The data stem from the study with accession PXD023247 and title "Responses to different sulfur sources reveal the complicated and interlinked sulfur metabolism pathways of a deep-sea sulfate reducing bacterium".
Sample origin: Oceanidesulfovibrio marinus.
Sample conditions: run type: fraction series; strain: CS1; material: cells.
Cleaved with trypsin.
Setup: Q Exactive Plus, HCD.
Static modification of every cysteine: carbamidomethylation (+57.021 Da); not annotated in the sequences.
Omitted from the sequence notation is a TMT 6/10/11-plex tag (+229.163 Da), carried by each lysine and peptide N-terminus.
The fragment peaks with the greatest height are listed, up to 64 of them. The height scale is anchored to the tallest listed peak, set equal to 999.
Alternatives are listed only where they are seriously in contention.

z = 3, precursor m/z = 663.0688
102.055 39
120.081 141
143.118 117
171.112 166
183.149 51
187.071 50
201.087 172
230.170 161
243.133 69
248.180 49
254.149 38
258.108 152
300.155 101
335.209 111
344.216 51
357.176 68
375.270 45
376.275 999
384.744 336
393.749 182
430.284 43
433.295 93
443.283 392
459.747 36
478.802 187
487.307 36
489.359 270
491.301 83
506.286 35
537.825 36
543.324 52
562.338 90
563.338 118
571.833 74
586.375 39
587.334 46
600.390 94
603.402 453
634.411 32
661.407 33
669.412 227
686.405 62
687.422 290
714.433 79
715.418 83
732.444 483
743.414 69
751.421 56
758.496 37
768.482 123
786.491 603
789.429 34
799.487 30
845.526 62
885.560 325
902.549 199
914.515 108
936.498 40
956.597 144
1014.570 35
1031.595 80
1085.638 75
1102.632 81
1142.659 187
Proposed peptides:
* SLGLSVVAEGIENIK (confidence 99%)
Modified residues: only the fixed ones | Chemical formula: C83[13C]8H157N19[15N]2O27 | Monoisotopic mass: 1986.1767 Da | Precursor error: +4.0 ppm | Matched intensity: 69% | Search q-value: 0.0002 | Observed mass: 1986.185 Da | Stretches of unproven order: S1-L2
What each peak is: immonium E (102.055), int(LG-CO) (143.118), int(LG) (171.112), int(EG) (187.071), int(AE) (201.087), tag ion (230.170), int(IE) (243.133), int(AEG) (258.108), int(VAE) (300.155), int(IEN) (357.176), y1 (376.275), b2 (430.284), b3 (487.307), y2 (489.359), y3-NH3 (586.375), b4 (600.390), y3 (603.402), b5-H2O (669.412), b5 (687.422), y4-H2O (714.433), y4-NH3 (715.418), y4 (732.444), a6 (758.496), b6-H2O (768.482), b6 (786.491), y5 (845.526), b7 (885.560), y6 (902.549), b8 (956.597), y7-NH3 (1014.570), y7 (1031.595), b9 (1085.638), y8 (1102.632), b10 (1142.659)
Probable co-eluting peptide: SVGNVIDPLIM(+15.99)IDK, charge 3, m/z 663.39; its peaks: y2 (491.301), b4 (587.334), b5 (686.405), y4 (751.421), b6 (799.487), b7 (914.515)